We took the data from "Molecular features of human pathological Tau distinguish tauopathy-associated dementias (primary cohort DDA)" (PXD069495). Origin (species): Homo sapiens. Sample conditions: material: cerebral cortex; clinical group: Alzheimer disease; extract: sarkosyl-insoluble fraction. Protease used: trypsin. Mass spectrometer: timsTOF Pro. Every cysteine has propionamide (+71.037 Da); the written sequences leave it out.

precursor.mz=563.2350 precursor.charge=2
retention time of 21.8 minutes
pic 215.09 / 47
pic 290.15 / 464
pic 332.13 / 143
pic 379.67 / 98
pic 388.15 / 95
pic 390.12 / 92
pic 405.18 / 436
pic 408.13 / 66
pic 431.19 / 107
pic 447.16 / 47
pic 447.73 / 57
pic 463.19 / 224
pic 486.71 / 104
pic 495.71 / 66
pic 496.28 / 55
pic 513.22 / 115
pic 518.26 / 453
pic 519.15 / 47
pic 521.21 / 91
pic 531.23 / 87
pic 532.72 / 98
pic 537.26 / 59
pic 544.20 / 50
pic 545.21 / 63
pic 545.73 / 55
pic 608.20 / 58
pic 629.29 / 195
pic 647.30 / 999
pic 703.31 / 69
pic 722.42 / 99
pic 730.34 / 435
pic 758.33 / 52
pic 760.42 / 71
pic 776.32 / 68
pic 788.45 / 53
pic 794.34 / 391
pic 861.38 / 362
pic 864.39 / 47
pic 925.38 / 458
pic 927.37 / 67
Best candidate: AEMM[Oxidation]ELN[Deamidated]DR [almost certain]
Taxon: Homo sapiens
Labelled peaks: 290.15: y2, 332.13: b3, 388.15: y3-NH3, 390.12: internal EMM[Oxidation]-H2O, 405.18: y3, 408.13: internal EMM[Oxidation], 431.19: y7-CH4SO(2+), 463.19: y7(2+), 518.26: y4, 521.21: internal MM[Oxidation]EL, 531.23: p-CH4SO(2+), 608.20: b5, 629.29: y5-H2O, 647.30: y5, 730.34: y6-CH4SO, 776.32: y6-H2O, 794.34: y6, 861.38: y7-CH4SO, 925.38: y7